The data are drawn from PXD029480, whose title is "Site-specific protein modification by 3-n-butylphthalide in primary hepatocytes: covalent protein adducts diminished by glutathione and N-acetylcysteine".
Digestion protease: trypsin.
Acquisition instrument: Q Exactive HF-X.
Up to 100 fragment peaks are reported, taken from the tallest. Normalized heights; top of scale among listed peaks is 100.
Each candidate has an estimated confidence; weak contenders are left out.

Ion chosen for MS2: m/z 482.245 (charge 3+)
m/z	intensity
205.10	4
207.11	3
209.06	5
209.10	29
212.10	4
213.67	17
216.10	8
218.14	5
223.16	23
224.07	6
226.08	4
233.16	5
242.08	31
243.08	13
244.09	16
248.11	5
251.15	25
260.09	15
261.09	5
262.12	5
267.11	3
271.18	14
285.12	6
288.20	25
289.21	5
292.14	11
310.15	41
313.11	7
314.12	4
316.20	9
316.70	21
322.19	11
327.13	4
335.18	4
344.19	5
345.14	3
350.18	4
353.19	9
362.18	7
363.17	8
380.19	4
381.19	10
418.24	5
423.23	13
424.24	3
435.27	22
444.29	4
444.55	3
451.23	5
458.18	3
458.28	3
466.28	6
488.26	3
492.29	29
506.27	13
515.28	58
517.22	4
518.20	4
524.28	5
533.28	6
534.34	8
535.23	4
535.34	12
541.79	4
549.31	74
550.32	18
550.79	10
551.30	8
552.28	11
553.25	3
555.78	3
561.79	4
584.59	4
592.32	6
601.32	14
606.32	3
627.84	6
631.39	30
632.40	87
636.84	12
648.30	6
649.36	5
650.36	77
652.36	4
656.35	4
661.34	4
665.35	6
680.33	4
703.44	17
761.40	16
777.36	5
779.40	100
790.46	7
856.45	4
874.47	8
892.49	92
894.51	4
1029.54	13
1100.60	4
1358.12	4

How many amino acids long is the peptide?
14 residues in total.

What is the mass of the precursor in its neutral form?
Evaluating 3 × (m/z − 1.00728) gives 1443.713 Da.

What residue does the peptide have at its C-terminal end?
R, arginine.

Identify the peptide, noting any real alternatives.
DGATAHLETGGFIR
Assignment confidence: 0.99

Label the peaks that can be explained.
[(216.10, "a3+"), (218.14, "y3++"), (226.08, "b3-H2O+"), (244.09, "b3+"), (251.15, "int HL"), (262.12, "int GGF"), (271.18, "y2-NH3+"), (288.20, "y2+"), (292.14, "int TAH-H2O"), (310.15, "int TAH"), (327.13, "b4-H2O+"), (345.14, "b4+"), (362.18, "int HLE-H2O"), (380.19, "int HLE"), (381.19, "int ATAH"), (418.24, "y3-NH3+"), (435.27, "y3+"), (451.23, "int AHLE"), (492.29, "y4+"), (506.27, "y9-H2O++"), (515.28, "y9++"), (535.23, "b6-H2O+"), (541.79, "y10-H2O++"), (549.31, "y5+"), (550.79, "y10++"), (592.32, "y11-H2O++"), (601.32, "y11++"), (627.84, "y12-H2O++"), (636.84, "y12++"), (648.30, "b7-H2O+"), (650.36, "y6+"), (656.35, "y13-H2O++"), (665.35, "y13++"), (761.40, "y7-H2O+"), (777.36, "b8-H2O+"), (779.40, "y7+"), (874.47, "y8-H2O+"), (892.49, "y8+"), (1029.54, "y9+"), (1100.60, "y10+")]